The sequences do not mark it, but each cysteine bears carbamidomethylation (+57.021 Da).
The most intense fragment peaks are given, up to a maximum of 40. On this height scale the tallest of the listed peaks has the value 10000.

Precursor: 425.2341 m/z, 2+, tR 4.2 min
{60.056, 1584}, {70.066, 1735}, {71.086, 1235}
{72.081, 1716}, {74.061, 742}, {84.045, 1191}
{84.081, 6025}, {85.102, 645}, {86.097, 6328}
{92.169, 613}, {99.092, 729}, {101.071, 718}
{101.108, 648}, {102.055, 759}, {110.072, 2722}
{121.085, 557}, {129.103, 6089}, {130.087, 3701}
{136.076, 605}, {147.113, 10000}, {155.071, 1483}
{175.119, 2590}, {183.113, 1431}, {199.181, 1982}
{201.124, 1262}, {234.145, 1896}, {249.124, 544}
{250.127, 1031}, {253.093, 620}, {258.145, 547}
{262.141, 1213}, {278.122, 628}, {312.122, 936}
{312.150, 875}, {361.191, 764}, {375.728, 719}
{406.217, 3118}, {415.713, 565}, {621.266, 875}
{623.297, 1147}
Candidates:
1) LIHHDSK: 0.65
2) something unlisted: 0.35
Ions assigned: 84.08 (immonium K-NH3), 86.10 (immonium L/I), 101.11 (immonium K), 110.07 (immonium H), 129.10 (y1-H2O), 130.09 (y1-NH3), 147.11 (y1), 199.18 (a2), 234.15 (y2), 312.15 (y5++), 623.30 (y5)

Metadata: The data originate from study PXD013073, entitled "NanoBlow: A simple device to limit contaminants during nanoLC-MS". The analysed material came from Mus musculus. The sample: material: brain tryptic digest; dose: 500 ng peptide injected. The protein sample was treated with trypsin for digestion. Fragmentation: HCD; instrument: Q Exactive.